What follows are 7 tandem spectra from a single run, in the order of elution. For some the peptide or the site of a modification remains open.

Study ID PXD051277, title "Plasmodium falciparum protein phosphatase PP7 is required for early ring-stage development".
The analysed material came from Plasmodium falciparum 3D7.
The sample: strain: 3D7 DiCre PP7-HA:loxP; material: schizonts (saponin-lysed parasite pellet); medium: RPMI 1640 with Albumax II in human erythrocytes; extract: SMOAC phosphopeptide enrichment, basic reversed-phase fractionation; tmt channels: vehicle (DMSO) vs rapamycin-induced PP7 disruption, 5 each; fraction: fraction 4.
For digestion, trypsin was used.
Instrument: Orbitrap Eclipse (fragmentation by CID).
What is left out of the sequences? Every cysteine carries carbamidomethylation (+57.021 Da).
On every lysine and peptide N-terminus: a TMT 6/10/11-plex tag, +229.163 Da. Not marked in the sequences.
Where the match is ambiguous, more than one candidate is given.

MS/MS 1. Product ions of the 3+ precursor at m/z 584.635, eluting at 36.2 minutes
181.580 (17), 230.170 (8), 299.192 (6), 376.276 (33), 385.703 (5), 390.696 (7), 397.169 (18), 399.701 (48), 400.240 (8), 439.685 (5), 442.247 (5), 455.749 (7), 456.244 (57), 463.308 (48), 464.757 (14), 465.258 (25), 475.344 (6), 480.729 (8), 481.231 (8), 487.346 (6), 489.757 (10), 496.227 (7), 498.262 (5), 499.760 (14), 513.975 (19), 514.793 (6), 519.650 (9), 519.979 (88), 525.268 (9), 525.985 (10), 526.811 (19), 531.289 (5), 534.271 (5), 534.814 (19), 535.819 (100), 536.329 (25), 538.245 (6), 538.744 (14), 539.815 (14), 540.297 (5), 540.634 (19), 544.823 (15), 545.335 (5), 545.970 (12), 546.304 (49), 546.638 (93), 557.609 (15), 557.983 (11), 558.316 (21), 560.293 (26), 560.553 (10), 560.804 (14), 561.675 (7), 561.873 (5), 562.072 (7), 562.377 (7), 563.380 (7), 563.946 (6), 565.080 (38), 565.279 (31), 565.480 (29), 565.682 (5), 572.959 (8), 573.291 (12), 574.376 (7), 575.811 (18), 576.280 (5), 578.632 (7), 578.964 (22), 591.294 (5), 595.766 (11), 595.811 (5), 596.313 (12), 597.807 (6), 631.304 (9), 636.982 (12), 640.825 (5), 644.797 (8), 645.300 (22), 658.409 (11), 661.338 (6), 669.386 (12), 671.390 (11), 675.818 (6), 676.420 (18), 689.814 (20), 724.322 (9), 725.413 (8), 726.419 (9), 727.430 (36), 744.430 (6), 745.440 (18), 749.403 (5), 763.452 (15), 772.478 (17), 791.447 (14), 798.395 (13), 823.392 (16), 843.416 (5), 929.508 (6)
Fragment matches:
y6-NH3^2	456.244
y2	463.308
y1	376.276
y6^2 iso1	465.258
precursor-NH3^3 iso1	578.964
b9^2 iso1	645.300
y4	676.420
b1	397.169
b5	823.392
y6^2	464.757
b7^2 iso1	538.744
y5	791.447
b9-H3PO4^2 iso1	596.313
y4-H2O	658.409
b5-H3PO4 iso1	726.419
b4	724.322
b5-H3PO4	725.413
b6^2 iso1	481.231
intact tag	230.170
b9^2	644.797
b6^2	480.729
precursor-NH3^3	578.632
y3 iso1	563.380
y3	562.377
y6-H2O^2	455.749
b7^2	538.245
b9-H3PO4^2	595.811
What it could be:
* S[Phospho]NNVVHDNVSK selected as M+1 - very strong
Monoisotopic mass: 1749.8817 Da | Bond coverage: 8 of 10 | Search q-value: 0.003

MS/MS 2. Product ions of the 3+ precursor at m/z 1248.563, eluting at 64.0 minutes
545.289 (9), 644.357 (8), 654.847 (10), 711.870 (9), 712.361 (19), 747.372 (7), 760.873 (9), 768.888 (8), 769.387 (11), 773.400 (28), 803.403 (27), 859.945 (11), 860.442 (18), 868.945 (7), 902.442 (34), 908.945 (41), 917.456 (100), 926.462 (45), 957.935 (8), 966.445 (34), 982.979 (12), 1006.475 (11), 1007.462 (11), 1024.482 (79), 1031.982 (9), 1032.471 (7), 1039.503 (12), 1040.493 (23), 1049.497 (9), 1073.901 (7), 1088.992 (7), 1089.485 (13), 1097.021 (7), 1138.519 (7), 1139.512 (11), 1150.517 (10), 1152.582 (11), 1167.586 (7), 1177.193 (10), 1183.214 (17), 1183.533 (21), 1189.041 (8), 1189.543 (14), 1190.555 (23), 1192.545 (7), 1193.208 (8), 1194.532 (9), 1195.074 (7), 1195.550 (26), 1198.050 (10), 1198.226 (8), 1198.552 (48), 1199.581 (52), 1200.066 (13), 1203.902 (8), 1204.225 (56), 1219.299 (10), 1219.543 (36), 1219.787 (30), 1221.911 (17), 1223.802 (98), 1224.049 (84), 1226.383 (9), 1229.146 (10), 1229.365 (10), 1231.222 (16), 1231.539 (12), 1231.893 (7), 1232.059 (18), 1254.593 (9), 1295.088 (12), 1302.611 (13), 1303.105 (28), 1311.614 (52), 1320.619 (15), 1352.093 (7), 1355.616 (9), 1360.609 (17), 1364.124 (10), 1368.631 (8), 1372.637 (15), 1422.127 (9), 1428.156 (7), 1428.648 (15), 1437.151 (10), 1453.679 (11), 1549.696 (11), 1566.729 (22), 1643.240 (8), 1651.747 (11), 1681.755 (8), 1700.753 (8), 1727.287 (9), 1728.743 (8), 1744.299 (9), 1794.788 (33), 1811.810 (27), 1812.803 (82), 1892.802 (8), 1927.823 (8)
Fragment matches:
b14-H3PO4^2	917.456
y15	1812.803
y8	1024.482
b21-H3PO4^2	1311.614
b13^2	908.945
b6	902.442
b14^2	966.445
y15-H2O	1794.788
b20^2	1303.105
b5	773.400
b12-H3PO4^2	803.403
b13-H3PO4^2 iso1	860.442
b21^2	1360.609
y23-H3PO4^2	1372.637
b18^2	1189.543
b16^2 iso1	1089.485
b15-H3PO4^2	982.979
b7	1039.503
y8-H2O	1006.475
y8-NH3	1007.462
y9	1139.512
y28-H3PO4^2	1651.747
b13-H3PO4^2	859.945
b24^2	1549.696
b8	1152.582
y12	1453.679
b11^2 iso1	769.387
b9^2	654.847
y24-H3PO4^2	1437.151
b10^2	711.870
b3	545.289
b15^2	1031.982
b22-H3PO4^2	1368.631
y16	1927.823
b11^2	768.888
y14	1681.755
b4	644.357
b14-NH3^2	957.935
y28^2	1700.753
y6	747.372
b16^2	1088.992
b21-NH3^2	1352.093
b17-H3PO4^2	1097.021
What it could be:
* NSNVEEHLRNNS[Phospho]IDMNNSNIN[Deamidated]NYTNQQTR - weak
* NSNVEEHLRNNS[Phospho]IDMN[Deamidated]NSNINNYTNQQTR - weak

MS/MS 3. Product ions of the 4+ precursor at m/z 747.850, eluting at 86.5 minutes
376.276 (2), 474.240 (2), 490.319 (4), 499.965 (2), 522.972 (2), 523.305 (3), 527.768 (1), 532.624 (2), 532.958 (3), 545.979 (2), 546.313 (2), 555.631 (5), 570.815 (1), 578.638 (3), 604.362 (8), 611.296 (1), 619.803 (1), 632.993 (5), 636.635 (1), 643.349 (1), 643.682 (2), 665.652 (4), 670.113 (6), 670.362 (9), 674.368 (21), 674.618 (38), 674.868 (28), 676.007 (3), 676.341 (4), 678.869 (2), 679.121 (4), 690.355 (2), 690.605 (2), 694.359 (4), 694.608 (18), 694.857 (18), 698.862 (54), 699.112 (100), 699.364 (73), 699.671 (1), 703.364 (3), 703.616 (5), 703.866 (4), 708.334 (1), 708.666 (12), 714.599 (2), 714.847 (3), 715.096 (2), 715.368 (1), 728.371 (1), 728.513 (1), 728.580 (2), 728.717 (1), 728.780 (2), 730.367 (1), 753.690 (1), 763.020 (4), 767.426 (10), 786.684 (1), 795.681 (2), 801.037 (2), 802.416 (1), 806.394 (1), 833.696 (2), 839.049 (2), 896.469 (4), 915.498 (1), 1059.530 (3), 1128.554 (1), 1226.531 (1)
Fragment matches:
y4	767.426
b4-H2O	670.362
y3	604.362
y5	896.469
y2	490.319
y6	1059.530
b9^3 iso1	532.958
b15^3	833.696
y1	376.276
b2	474.240
b9^3	532.624
b14^3	795.681
y15^3	839.049
y7	1226.531
y7-H3PO4	1128.554
b8-H3PO4^2	570.815
b6	915.498
b8^2	619.803
b5	802.416
b8-NH3^2	611.296
What it could be:
* EDTLNLS[Phospho]RKS[Phospho]S[Phospho]YEYNNK - strong
Monoisotopic mass: 2987.3689 Da | Bond coverage: 12 of 16 | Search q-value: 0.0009

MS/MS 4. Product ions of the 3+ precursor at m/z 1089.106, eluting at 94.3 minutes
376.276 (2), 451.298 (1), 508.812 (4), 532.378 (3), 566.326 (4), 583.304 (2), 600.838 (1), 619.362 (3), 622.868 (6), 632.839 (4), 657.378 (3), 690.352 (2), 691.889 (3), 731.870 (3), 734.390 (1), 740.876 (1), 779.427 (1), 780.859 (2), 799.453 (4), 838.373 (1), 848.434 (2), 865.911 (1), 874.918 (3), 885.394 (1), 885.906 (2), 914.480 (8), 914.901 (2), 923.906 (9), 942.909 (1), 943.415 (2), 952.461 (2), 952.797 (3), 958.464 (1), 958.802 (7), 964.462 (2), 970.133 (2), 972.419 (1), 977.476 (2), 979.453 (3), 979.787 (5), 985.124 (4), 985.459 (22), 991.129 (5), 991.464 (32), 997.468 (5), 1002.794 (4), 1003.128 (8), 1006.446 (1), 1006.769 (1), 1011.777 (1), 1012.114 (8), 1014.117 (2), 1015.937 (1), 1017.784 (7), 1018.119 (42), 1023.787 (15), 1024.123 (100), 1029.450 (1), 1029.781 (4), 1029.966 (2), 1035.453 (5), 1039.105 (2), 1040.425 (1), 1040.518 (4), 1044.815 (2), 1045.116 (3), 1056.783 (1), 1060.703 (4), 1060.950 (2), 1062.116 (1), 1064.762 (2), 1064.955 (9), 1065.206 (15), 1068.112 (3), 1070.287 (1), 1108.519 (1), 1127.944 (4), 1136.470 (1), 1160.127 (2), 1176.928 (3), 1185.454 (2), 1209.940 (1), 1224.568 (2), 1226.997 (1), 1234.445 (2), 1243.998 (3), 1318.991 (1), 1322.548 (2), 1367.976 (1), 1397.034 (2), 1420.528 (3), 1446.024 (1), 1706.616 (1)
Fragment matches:
b7^2	622.868
b6^2	566.326
b5^2	508.812
y3	619.362
b8-H3PO4^2	657.378
y5	848.434
y1	376.276
b9-H2O^2	780.859
y6	977.476
b4^2	451.298
y4	734.390
b9-H3PO4^2	740.876
What it could be:
* INSKDDIS[Phospho]S[Phospho]SS[Phospho]S[Phospho]CEENDENK - very weak
* INSKDDIS[Phospho]S[Phospho]S[Phospho]SS[Phospho]CEENDENK - very weak
* INSKDDIS[Phospho]S[Phospho]S[Phospho]S[Phospho]SCEENDENK - very weak
* INSKDDIS[Phospho]SS[Phospho]S[Phospho]S[Phospho]CEENDENK - very weak

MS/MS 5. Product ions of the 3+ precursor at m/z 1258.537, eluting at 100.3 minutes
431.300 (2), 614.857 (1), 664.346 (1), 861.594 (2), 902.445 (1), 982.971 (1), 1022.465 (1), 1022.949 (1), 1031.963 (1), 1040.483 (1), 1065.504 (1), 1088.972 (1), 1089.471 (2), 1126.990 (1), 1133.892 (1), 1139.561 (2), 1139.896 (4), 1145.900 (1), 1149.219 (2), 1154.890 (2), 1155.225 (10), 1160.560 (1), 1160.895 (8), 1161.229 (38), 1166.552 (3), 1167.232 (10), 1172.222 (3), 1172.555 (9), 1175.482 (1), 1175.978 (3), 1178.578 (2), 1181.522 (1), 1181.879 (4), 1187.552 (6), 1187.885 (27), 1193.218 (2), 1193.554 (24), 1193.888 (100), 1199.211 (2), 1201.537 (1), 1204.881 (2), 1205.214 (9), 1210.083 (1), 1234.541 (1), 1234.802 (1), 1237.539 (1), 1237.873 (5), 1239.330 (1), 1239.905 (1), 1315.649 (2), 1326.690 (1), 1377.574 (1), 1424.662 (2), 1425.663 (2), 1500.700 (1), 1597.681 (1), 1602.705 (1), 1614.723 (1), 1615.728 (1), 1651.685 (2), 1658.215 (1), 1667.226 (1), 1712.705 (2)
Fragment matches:
b17^2 iso1	1175.978
y13^2 iso1	1089.471
y3	861.594
b12	1712.705
y3^2	431.300
b9	1315.649
y7 iso1	1425.663
y7	1424.662
b11	1597.681
b12-H3PO4 iso1	1615.728
b7	1065.504
b17^2	1175.482
y12-NH3^2	1022.949
b12-H3PO4	1614.723
y13^2	1088.972
b6	902.445
y7-H3PO4	1326.690
What it could be:
* DESNLNYLHS[Phospho]DDEVFM[Oxidation]DNS[Phospho]S[Phospho]DQKK - strong
Monoisotopic mass: 3772.5863 Da | Bond coverage: 7 of 23 | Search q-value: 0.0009

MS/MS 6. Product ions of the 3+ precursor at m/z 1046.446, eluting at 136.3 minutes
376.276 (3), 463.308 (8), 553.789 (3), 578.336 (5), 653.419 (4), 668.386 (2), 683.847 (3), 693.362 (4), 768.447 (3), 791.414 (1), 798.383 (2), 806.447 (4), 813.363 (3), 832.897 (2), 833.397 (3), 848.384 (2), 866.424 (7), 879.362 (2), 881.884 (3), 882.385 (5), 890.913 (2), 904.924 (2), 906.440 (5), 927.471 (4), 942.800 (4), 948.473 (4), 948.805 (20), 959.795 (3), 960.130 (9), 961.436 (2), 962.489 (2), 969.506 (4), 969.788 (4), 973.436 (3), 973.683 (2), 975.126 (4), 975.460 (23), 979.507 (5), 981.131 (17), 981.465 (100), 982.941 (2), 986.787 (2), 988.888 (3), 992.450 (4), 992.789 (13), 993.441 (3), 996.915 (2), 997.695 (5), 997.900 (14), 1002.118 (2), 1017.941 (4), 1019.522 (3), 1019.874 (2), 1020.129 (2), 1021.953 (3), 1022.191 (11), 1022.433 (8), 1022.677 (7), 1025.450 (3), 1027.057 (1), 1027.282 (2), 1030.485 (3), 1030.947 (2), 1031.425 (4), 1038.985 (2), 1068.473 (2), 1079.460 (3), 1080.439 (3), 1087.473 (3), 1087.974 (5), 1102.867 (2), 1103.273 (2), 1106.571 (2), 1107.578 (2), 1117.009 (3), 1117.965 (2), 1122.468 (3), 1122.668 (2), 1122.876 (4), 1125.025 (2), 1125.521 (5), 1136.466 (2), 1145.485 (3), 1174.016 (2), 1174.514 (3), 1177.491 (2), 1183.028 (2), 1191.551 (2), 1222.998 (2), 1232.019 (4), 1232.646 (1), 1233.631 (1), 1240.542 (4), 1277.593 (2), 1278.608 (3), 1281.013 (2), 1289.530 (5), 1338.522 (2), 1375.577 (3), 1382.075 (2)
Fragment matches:
y2	463.308
b5	866.424
y12^2 iso1	882.385
y3	578.336
b6	979.507
y16-H3PO4^2 iso1	1087.974
y5	806.447
b4-H3PO4	653.419
y6	969.506
y4	693.362
y1	376.276
y12^2	881.884
y9^2	683.847
b5-H3PO4	768.447
y16-H3PO4^2	1087.473
y12-H3PO4^2 iso1	833.397
y7^2	553.789
b9	1375.577
y11^2	798.383
y12-H3PO4^2	832.897
y7 iso1	1107.578
y7	1106.571
b17^2	1222.998
b6-NH3	962.489
b9-H3PO4	1277.593
y16^2	1136.466
What it could be:
* LLNT[Phospho]DLS[Phospho]NDS[Phospho]NDM[Oxidation]IHYIDDSK - strong
Monoisotopic mass: 3136.3156 Da | Bond coverage: 12 of 20 | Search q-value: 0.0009

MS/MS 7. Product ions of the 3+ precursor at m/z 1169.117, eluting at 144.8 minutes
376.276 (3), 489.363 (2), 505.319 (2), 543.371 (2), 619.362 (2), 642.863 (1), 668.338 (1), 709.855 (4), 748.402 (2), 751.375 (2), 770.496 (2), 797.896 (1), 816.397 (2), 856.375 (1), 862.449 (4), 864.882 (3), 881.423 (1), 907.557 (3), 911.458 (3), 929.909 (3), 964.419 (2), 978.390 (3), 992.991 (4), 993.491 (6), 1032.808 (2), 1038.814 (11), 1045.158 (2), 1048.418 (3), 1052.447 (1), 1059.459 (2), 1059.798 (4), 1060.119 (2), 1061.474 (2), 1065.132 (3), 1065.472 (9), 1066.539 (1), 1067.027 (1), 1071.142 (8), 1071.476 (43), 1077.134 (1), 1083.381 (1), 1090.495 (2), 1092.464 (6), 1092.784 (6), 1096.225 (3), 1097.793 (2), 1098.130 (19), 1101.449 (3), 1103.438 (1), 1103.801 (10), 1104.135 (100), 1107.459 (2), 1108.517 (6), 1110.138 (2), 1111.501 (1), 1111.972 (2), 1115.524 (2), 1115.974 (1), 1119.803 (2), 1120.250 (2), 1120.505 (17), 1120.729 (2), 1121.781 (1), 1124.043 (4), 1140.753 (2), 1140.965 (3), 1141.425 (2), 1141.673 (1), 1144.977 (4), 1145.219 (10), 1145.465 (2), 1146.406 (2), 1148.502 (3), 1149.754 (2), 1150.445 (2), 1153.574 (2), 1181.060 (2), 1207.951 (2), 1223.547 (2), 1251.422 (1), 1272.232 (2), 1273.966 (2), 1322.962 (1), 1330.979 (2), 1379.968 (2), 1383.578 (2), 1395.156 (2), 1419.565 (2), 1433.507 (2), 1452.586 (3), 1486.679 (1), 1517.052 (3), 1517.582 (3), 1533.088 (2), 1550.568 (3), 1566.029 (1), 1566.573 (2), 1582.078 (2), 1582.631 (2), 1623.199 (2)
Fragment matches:
y7	1108.517
y6	993.491
b10-H3PO4^2	709.855
y5	862.449
b13^2	978.390
y1	376.276
y10	1550.568
b6	907.557
y10-H3PO4	1452.586
b12-H3PO4^2	864.882
b16-H3PO4^2	1150.445
y3	619.362
b5	770.496
y9	1383.578
y8	1223.547
y2	505.319
b3	543.371
y7-H2O	1090.495
b17-H3PO4^2	1207.951
y4	748.402
b9^2	668.338
What it could be:
* SLINIHS[Phospho]NFT[Phospho]T[Phospho]EES[Phospho]CDDMNENEK - strong
Monoisotopic mass: 3504.3348 Da | Bond coverage: 14 of 22 | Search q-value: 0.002